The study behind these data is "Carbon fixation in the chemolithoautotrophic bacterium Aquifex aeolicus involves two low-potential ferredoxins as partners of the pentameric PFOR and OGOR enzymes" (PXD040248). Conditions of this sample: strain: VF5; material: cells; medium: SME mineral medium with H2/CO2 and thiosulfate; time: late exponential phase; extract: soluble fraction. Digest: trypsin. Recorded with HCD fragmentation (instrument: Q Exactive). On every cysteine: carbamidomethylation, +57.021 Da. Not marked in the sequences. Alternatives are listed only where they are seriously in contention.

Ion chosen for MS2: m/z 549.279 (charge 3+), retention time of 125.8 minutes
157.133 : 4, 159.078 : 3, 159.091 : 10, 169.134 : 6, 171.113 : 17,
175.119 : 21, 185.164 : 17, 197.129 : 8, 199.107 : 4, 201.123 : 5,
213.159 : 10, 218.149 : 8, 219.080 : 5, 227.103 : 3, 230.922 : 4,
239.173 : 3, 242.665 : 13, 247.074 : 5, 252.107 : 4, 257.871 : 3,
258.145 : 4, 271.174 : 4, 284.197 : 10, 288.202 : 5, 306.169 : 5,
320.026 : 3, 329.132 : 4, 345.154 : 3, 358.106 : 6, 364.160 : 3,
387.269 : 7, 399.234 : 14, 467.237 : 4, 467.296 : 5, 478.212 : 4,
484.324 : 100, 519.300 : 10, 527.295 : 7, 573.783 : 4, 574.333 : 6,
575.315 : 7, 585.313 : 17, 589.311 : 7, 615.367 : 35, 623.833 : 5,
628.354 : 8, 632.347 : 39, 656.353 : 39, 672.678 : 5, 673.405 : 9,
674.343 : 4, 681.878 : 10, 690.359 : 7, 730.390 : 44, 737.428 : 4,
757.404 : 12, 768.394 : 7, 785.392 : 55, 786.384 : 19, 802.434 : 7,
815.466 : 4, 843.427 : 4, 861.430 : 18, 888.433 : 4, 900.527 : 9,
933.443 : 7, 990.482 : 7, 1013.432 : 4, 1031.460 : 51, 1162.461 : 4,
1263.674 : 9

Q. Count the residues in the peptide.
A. Number of residues: 13.

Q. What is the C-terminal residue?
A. It is arginine (R).

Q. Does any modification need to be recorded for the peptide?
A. None to report.

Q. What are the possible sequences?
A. RIEWAEMDMPVLR
Confidence: confident

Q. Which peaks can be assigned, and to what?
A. {"159.091": "immonium W", "169.134": "PV-28 internal", "175.119": "y1", "185.164": "VL-28 internal", "197.129": "PV internal", "213.159": "VL internal", "219.080": "MD-28 internal", "242.665": "y4(2+)", "247.074": "MD internal", "271.174": "y2-17", "288.202": "y2", "387.269": "y3", "399.234": "b3", "467.296": "y4-17", "484.324": "y4", "585.313": "b4", "615.367": "y5", "628.354": "a5", "656.353": "b5", "730.390": "y6", "785.392": "b6", "843.427": "y7-18", "861.430": "y7", "990.482": "y8", "1031.460": "b8"}

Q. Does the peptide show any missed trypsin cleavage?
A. The sequence shows 1: after R1.

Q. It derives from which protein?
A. Adenosylhomocysteinase (ahcY, O67240), residues 17 to 29.

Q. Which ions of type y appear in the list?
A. y1, y2, y3, y4, y5, y6, y7 and y8.

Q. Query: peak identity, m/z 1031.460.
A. m/z 1031.460 is labelled b8, which refers to the first 8 residues (RIEWAEMD), charge 1+.